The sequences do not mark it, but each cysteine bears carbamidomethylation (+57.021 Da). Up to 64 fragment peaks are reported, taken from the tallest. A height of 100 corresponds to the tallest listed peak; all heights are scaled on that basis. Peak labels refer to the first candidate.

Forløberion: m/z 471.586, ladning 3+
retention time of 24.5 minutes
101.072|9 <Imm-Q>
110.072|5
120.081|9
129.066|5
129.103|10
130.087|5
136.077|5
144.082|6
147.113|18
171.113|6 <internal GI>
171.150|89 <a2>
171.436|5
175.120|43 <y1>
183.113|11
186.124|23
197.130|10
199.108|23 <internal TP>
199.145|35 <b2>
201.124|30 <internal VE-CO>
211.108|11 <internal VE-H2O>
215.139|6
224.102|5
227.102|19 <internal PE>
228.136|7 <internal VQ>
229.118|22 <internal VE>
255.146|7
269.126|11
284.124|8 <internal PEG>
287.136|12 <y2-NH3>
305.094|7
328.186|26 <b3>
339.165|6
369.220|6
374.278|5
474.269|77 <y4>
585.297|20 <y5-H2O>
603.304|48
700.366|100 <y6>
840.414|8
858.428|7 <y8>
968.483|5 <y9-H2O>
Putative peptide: VVEVQGTPEGIER
Conf.: 99%
Calculated mass: 1411.7307 Da | Share of listed intensity explained: 71% | Cleavages seen: 6 of 12 | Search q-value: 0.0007 | Protein's organism: Sordaria macrospora | Precursor neutral mass: 1411.736 Da | Order taken from the database: V4-Q5, G6-T7, P8-E9, G10-E12

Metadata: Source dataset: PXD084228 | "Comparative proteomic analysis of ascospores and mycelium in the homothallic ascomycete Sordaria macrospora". Biological source: Sordaria macrospora. Sample details: genotype: wild type; medium: SWG medium. Proteolysis was carried out with trypsin. MS instrument: Q Exactive HF | fragmentation: HCD.